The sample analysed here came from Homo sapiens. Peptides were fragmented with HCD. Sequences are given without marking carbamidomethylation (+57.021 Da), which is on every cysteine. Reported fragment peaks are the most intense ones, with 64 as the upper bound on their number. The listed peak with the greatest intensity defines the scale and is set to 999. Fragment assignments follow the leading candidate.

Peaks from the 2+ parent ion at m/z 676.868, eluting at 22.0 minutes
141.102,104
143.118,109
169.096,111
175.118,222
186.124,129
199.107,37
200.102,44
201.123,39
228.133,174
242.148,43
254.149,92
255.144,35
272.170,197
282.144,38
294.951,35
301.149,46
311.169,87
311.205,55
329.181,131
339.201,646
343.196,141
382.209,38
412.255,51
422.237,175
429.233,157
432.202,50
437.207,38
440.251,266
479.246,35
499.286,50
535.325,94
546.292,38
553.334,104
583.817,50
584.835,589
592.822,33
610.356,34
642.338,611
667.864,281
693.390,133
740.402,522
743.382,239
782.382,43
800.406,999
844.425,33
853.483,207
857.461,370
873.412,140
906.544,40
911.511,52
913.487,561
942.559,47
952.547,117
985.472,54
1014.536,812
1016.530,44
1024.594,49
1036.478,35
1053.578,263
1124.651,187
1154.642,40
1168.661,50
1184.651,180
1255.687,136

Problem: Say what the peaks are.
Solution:
175.12 → y1 +R
272.17 → y2 +P
432.20 → y3 +C
642.34 → y5 +PL
743.38 → y6 +T
800.41 → y7 +G
913.49 → y8 +L
1014.54 → y9 +T
1184.65 → y10 +K[Acetyl]
592.82 → y10^2
1255.69 → y11 +A
169.10 → b2 +PA
339.20 → b3 +K[Acetyl]
440.25 → b4 +T
553.33 → b5 +L
610.36 → b6 +G
255.14 → y2-17
583.82 → y10-18^2
422.24 → b4-18
535.33 → b5-18
693.39 → b7-18
141.10 → a2
311.21 → a3
412.26 → a4
667.86 → prec-18^2
199.11 → TP internal
242.15 → AK[Acetyl] internal
343.20 → AK[Acetyl]T internal
143.12 → imm K(ac)

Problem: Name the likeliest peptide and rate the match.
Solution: PAK[Acetyl]TLGTPLCPR, high

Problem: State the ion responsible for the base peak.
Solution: m/z 800.406, ion y7, the last 7 residues (GTPLCPR), charge 1+.

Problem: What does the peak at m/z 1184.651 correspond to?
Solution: m/z 1184.651, ion y10, the last 10 residues (KTLGTPLCPR), charge 1+.